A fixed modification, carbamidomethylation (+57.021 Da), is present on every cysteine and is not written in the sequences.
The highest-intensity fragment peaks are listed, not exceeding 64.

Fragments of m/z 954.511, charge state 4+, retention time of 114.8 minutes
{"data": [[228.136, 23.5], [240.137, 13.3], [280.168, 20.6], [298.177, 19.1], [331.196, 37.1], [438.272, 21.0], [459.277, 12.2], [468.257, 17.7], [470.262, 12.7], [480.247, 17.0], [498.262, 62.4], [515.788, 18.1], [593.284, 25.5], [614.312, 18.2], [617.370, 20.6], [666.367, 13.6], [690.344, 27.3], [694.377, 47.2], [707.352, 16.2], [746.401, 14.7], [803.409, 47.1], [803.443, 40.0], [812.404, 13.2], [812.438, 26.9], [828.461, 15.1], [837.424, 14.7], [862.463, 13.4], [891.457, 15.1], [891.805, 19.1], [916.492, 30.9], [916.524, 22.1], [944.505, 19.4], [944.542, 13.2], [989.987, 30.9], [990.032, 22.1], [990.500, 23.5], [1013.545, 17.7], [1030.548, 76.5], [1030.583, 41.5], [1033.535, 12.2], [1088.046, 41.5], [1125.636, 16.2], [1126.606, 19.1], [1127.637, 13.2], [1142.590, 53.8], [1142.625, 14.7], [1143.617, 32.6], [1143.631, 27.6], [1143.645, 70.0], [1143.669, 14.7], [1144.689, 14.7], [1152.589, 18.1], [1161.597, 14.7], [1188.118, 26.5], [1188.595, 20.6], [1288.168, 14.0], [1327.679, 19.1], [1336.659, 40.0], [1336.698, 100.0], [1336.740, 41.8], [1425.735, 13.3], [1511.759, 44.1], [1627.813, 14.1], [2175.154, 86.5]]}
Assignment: TTKFDPILNIPSLAEPVPAALDSGPQPTPTETGKPSK
Match confidence: 0.90
Cleavages seen: 16 of 36; Source protein: Myoferlin (D915_000973, A0A4E0RXP6); Protein positions: 895-931; Taxon: Fasciola hepatica; Measured neutral mass: 3814.015 Da
Assignments:
- y_27++, 1336.70
- y_22, 2175.15
- b_9, 1030.55
- b_10, 1143.65
- y_11, 1142.59
- y_15, 1511.76
- b_7, 803.44
- b_3, 331.20
- b_22-H2O++, 1143.62
- b_6, 690.34
- b_15-NH3++, 812.44
- y_24++, 1188.12
- b_5, 593.28
- LN internal, 228.14
- b_8, 916.52
- PILN internal, 438.27
- y_6, 617.37
- IPS-H2O internal, 280.17
- y_9, 944.51
- y_27-H2O++, 1327.68
- IPS internal, 298.18
- b_10-NH3, 1126.61
- PTETGK internal, 614.31
- b_9++, 515.79
- y_23++, 1152.59
- b_9-NH3, 1013.55
- b_10-H2O, 1125.64
- y_27+++, 891.46
- y_7, 746.40
- y_26++, 1288.17

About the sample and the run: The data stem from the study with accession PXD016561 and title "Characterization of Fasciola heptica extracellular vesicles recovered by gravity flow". Species sampled: Fasciola hepatica. Sample details: material: extracellular vesicles from excretory-secretory products; time: adult stage, 5 h culture; extract: gravity flow dialysis isolation. Protease used: trypsin.